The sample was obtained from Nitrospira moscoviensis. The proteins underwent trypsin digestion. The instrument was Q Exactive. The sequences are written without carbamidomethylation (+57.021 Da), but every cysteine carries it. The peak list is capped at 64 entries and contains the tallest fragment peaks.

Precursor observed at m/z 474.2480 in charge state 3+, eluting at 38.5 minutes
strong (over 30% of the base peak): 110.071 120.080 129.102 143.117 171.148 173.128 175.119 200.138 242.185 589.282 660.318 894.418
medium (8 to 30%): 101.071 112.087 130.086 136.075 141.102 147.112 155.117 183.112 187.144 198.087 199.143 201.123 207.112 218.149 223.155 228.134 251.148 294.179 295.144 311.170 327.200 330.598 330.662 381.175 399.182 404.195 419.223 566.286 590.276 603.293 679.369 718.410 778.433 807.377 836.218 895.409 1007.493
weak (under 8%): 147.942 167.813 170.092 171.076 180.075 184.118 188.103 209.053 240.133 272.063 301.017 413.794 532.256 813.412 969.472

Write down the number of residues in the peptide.
Number of residues: 13.

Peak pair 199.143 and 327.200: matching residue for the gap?
A difference of 128.057 is observed; it matches glutamine (Q), residue mass 128.059.

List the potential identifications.
VVQSISFAGGHYR
Certainty: secure, 99%

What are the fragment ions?
101.07 [immonium Q], 110.07 [immonium H], 112.09 [immonium R-NH3], 120.08 [immonium F], 136.08 [immonium Y], 171.15 [a2], 173.13 [int(SI-CO)], 175.12 [y1], 183.11 [int(SI-H2O)], 199.14 [b2], 200.14 [int(VQ-CO)], 201.12 [int(SI)], 228.13 [int(VQ)], 295.14 [y5^2], 327.20 [b3], 330.66 [y6^2], 404.20 [y7^2], 419.22 [int(ISFA)], 532.26 [y4], 589.28 [y5], 603.29 [y11-NH3^2], 660.32 [y6], 807.38 [y7], 894.42 [y8], 1007.49 [y9]

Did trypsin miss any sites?
No site was missed.

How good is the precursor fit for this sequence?
The calculated value is m/z 474.2492, and the resulting error is -2.6 ppm.

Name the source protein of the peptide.
Phosphoribosylamine--glycine ligase (purD, A0A0K2GC88), residues 400 to 412.

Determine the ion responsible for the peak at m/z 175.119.
mz=175.119; ion=y1; description=the last residue (R), charge 1+